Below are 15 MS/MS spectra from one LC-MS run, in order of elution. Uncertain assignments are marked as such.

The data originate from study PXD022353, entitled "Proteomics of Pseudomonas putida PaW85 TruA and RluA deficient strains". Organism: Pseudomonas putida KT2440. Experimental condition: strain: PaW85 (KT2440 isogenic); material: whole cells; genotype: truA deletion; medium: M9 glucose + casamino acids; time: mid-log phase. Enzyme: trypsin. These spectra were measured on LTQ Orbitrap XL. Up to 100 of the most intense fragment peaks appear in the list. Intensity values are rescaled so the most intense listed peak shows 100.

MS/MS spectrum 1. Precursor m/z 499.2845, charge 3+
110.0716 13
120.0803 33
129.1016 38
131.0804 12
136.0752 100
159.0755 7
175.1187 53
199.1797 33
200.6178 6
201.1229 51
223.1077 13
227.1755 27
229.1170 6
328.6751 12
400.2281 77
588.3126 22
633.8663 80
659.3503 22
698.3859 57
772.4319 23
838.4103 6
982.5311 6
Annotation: 175.1187 (y1) | 199.1797 (int(LL-CO)) | 200.6178 (y4(2+)) | 201.1229 (a2) | 227.1755 (int(LL)) | 229.1170 (b2) | 400.2281 (y4) | 633.8663 (y11(2+)) | 698.3859 (y12(2+)) | 982.5311 (b8)
Interpretation: VEQQRVELLPGAR with an M+1 precursor
Conf.: 0.90
Alternative assignments: none
PTMs: none; Cleavages seen: 5 of 12; Order not fixed by the main ion series: Q3-L8, P10-A12

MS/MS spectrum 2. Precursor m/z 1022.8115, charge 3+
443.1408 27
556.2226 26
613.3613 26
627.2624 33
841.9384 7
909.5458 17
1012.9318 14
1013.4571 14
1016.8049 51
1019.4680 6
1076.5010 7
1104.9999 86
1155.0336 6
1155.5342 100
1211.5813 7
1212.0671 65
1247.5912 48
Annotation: 443.1408 (b4-NH3) | 556.2226 (b5-NH3) | 613.3613 (y5) | 627.2624 (b6-NH3) | 909.5458 (y8) | 1016.8049 (prec-H2O(3+)) | 1019.4680 (y19(2+)) | 1076.5010 (y20(2+)) | 1104.9999 (y21(2+)) | 1155.5342 (y22(2+)) | 1212.0671 (y23(2+)) | 1247.5912 (y24(2+))
Interpretation: QSEDLALTGNSN[+0.9840]SSSNSYGDEPKAPVLER
Conf.: 0.40
Alternative assignments: QSEDLALTGNSNSSSN[+0.9840]SYGDEPKAPVLER - 0.35; QSEDLALTGN[+0.9840]SNSSSNSYGDEPKAPVLER - 0.05
The fragments leave the site open.

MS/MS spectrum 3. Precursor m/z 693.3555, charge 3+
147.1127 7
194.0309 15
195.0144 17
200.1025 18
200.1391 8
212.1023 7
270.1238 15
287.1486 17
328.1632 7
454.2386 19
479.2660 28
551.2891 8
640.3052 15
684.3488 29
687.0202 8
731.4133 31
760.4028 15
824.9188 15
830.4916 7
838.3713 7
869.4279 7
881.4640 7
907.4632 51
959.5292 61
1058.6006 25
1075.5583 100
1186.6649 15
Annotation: 147.1127 (y1) | 200.1391 (int(AK)) | 287.1486 (a2) | 454.2386 (y8(2+)) | 640.3052 (y5) | 687.0202 (prec-NH3(3+)) | 760.4028 (y15(2+)) | 824.9188 (y16(2+)) | 881.4640 (y17(2+)) | 907.4632 (y8) | 1075.5583 (y10)
Interpretation: QWLETGSAKPAPAVAMQYK with an M+2 precursor
Conf.: 0.75
Alternative assignments: Q[+0.9840]WLETGSAKPAPAVAMQYK with an M+1 precursor - 0.15
A deamidated peptide is hard to tell from a heavier isotope of the unmodified one.

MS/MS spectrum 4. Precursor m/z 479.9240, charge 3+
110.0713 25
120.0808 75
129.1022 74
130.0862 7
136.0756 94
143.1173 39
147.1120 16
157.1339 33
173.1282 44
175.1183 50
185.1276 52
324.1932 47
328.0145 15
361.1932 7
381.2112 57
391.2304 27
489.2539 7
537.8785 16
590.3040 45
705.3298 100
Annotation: 136.0756 (immonium Y) | 157.1339 (a2) | 175.1183 (y1) | 185.1276 (b2) | 361.1932 (y2) | 489.2539 (y3) | 590.3040 (y4) | 705.3298 (y5)
Interpretation: IALAYTVDTQWR with an M+1 precursor
Conf.: 0.99
Alternative assignments: none
PTMs: none; Cleavages seen: 6 of 11; Order not fixed by the main ion series: I1-A2, L3-V7

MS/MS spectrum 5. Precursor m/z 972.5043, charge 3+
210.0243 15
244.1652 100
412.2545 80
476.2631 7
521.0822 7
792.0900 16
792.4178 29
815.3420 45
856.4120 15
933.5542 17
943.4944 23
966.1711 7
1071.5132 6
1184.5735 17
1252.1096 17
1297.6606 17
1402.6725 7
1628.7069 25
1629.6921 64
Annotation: 244.1652 (y2) | 412.2545 (y4) | 856.4120 (b8) | 943.4944 (y9) | 966.1711 (prec-NH3(3+)) | 1071.5132 (b10) | 1184.5735 (b11) | 1297.6606 (b12) | 1402.6725 (y13)
Interpretation: VGDRIEADQSLLTLESDKASMEIPAPK with an M+2 precursor
Conf.: 0.90
Alternative assignments: none
PTMs: none; Cleavages seen: 8 of 26; Order not fixed by the main ion series: V1-D8, Q9-S10, T13-L14, E15-K18, A19-I23, P24-A25, P26-K27

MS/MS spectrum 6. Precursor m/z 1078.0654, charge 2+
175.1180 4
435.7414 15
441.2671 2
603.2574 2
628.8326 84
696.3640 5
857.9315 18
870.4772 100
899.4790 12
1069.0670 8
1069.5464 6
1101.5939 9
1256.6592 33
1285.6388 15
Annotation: 175.1180 (y1) | 441.2671 (b4) | 628.8326 (y11(2+)) | 696.3640 (int(PEEAIR)) | 857.9315 (y15(2+)) | 870.4772 (y7) | 899.4790 (b8) | 1069.0670 (prec-H2O(2+)) | 1069.5464 (prec-NH3(2+)) | 1256.6592 (y11) | 1285.6388 (b12)
Interpretation: LVIDLETN[+0.9840]GTLDPEEAIRR
Conf.: 0.60
Alternative assignments: none

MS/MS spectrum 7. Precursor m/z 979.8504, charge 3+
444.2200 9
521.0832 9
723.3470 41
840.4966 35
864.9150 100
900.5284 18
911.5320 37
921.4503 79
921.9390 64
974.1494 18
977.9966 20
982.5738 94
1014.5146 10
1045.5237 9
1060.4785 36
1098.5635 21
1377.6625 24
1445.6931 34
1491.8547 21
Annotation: 723.3470 (b14(2+)) | 840.4966 (y9) | 864.9150 (b17(2+)) | 911.5320 (y10) | 921.4503 (b18(2+)) | 977.9966 (b19(2+)) | 982.5738 (y11) | 1445.6931 (b14) | 1491.8547 (y16)
Interpretation: AGHSLFISTHHDAAPADLIAAGAVALANPK with an M+1 precursor
Conf.: 0.35
Alternative assignments: AGHSIFISTHHDAAPADLIAAGAVALANPK with an M+1 precursor - 0.15; AGHSIFVSTHHEAAPADLIAAGAVALANPK with an M+1 precursor - 0.10

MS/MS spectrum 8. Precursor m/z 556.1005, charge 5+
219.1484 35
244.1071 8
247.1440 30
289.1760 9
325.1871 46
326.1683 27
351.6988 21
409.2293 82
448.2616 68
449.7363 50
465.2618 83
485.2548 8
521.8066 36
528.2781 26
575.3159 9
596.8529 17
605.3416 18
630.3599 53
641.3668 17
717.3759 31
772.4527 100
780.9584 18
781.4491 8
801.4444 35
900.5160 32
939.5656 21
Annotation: 325.1871 (int(PVQ)) | 351.6988 (b7(2+)) | 465.2618 (b9(2+)) | 521.8066 (b10(2+)) | 605.3416 (b6) | 772.4527 (y7) | 900.5160 (y8)
Interpretation: LGHTPVPVQLAIGSEDNFQGQVDLIK with an M+1 precursor
Conf.: 0.60
Alternative assignments: none

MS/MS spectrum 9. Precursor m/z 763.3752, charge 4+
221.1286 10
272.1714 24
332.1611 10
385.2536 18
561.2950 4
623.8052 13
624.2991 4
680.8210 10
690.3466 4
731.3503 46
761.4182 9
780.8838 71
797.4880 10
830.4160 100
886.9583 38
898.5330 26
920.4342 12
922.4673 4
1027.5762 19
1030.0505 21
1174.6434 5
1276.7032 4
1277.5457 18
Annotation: 623.8052 (y11(2+)) | 680.8210 (y12(2+)) | 731.3503 (y13(2+)) | 780.8838 (y14(2+)) | 830.4160 (y15(2+)) | 886.9583 (y16(2+)) | 922.4673 (y17(2+)) | 1277.5457 (b12)
Interpretation: GAHLAMYFADEAIVVTNPEVSSVRDSDR with an M+1 precursor
Conf.: 0.90
Alternative assignments: none
PTMs: none; Cleavages seen: 7 of 27; Order not fixed by the main ion series: G1-E11, P18-R28

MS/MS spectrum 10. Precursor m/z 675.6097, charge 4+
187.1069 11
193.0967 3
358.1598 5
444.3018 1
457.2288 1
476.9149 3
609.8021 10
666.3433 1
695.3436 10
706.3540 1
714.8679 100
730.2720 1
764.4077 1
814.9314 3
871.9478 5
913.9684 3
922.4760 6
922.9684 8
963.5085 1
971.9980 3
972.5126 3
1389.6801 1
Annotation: 187.1069 (b2) | 358.1598 (int(LDE)) | 444.3018 (y3) | 457.2288 (int(VLDE)) | 476.9149 (y13(3+)) | 609.8021 (y11(2+)) | 666.3433 (y12(2+)) | 706.3540 (y13-NH3(2+)) | 714.8679 (y13(2+)) | 764.4077 (y14(2+)) | 814.9314 (y15(2+)) | 871.9478 (y16(2+)) | 922.4760 (y17(2+)) | 971.9980 (y18(2+))
Interpretation: SVLDELVVTNTVPLSAAAQAC[+57.0215]DRIR with an M+1 precursor
Conf.: 0.90
Alternative assignments: none
PTMs: carbamidomethylation on C21; Cleavages seen: 10 of 24; Order not fixed by the main ion series: S1-V2, L3-V7, S15-D22, R23-R25

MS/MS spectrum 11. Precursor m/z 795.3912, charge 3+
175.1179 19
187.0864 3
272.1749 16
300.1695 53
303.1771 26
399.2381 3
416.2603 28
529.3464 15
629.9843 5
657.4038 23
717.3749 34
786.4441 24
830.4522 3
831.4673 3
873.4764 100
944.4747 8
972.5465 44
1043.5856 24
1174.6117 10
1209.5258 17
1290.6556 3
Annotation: 175.1179 (y1) | 272.1749 (a2) | 300.1695 (b2) | 303.1771 (y2) | 399.2381 (b3) | 416.2603 (y3) | 529.3464 (y4) | 657.4038 (y5) | 786.4441 (y6) | 873.4764 (y7) | 972.5465 (y8) | 1043.5856 (y9) | 1174.6117 (y10) | 1209.5258 (b11)
Interpretation: LWVSATDYSGEMAVSEQILQR with an M+1 precursor
Conf.: 0.85
Alternative assignments: LWVASTDYSGEMAVSEQILQR with an M+1 precursor - 0.10
The evidence is split between these peptides.
PTMs: none; Cleavages seen: 12 of 20; Order not fixed by the main ion series: L1-W2, S4-E11

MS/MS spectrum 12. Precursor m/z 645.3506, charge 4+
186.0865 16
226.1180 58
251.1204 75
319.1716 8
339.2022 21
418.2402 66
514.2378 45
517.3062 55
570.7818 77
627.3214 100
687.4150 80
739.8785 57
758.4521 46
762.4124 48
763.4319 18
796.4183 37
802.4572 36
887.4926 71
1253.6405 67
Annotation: 226.1180 (int(PQ)) | 319.1716 (y3) | 339.2022 (int(LPQ)) | 418.2402 (y4) | 514.2378 (b8(2+)) | 517.3062 (y5) | 570.7818 (b9(2+)) | 627.3214 (b10(2+)) | 687.4150 (y7) | 739.8785 (b12(2+)) | 758.4521 (y8) | 796.4183 (b13(2+)) | 887.4926 (y9) | 1253.6405 (b10)
Interpretation: HRYEVNNNLLPQLVEAGLVVSGR with an M+1 precursor
Conf.: 0.95
Alternative assignments: none
PTMs: none; Cleavages seen: 11 of 22; Order not fixed by the main ion series: H1-N8, P11-Q12, G17-L18, S21-R23

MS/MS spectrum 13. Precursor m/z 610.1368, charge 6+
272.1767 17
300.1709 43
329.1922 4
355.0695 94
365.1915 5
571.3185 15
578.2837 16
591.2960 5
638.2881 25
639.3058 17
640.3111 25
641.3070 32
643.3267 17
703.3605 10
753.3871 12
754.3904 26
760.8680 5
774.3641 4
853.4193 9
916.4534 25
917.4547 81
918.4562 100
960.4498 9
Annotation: 365.1915 (b4) | 703.3605 (y13(2+)) | 760.8680 (y14(2+)) | 853.4193 (b8)
Interpretation: GHGIPVYELNSVSELEFYVDGADESDAHLHLIK with an M+2 precursor
Conf.: 0.60
Alternative assignments: none

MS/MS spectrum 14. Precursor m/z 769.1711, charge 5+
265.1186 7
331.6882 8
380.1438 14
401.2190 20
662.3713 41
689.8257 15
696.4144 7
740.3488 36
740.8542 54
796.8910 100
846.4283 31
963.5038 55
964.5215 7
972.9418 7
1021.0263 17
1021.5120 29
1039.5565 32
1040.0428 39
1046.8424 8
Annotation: 265.1186 (int(YT)) | 331.6882 (y5(2+)) | 662.3713 (y5) | 689.8257 (y11(2+)) | 740.3488 (y12(2+)) | 740.8542 (y12(2+) 13C) | 796.8910 (y13(2+)) | 846.4283 (y14(2+))
Interpretation: EFGIEQGLMTTIHAYTNDQVLTDVYHSDPYRAR with an M+1 precursor
Conf.: 0.55
Alternative assignments: none

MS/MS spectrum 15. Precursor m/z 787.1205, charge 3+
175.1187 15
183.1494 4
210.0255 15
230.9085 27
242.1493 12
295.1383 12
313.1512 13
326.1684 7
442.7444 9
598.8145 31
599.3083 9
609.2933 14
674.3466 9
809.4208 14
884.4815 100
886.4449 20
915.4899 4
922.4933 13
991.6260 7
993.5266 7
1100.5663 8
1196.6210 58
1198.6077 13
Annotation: 175.1187 (y1) | 242.1493 (int(GLA)) | 295.1383 (int(PSQ-H2O)) | 313.1512 (int(PSQ)) | 326.1684 (int(PID)) | 442.7444 (y8(2+)) | 598.8145 (y11(2+)) | 674.3466 (y6) | 884.4815 (y8) | 991.6260 (b10) | 1196.6210 (y11)
Interpretation: LGLAPIDVLVVAPSQPLDEIAAR with an M+2 precursor
Conf.: 0.55
Alternative assignments: none